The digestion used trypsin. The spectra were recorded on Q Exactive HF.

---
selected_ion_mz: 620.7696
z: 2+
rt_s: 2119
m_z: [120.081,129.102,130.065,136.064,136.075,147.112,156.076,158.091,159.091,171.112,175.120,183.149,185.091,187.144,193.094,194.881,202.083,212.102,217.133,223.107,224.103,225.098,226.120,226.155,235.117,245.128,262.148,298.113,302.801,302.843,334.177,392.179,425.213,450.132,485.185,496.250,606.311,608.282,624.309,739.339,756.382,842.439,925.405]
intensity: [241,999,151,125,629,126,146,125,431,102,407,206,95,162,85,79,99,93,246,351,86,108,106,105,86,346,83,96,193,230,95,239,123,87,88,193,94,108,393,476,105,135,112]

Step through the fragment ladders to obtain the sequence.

Precursor (2+) at m/z 620.7696: neutral mass 1239.525 Da.

y series, C-terminal residue first, counted from water plus a proton (19.018):
y1 175.120: +156.102 = R
y2 262.148: +87.028 = S
y3 425.213: +163.065 = Y
y4 496.250: +71.037 = A
y5 624.309: +128.059 = Q
y6 739.339: +115.030 = D
y7 925.405: +186.066 = W
Gap from the last y ion to MH+: 315.13 = a gap (could be E + W, in either order)

That gives <315.13>WDQAYSR; these steps do not settle the rest.

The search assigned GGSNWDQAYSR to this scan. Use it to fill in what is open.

315.13 Da is GGSN, whose residues add up to 315.118.
The whole peptide comes to 1239.527 Da, against 1239.525 measured.

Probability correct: 99%
Peak assignments:
136.075,imm Y
158.091,y1-NH3+
159.091,imm W
175.120,y1+
202.083,b3+
245.128,y2-NH3+
262.148,y2+
298.113,b4-H2O+
425.213,y3+
485.185,b5-NH3+
496.250,y4+
606.311,y5-H2O+
624.309,y5+
739.339,y6+
925.405,y7+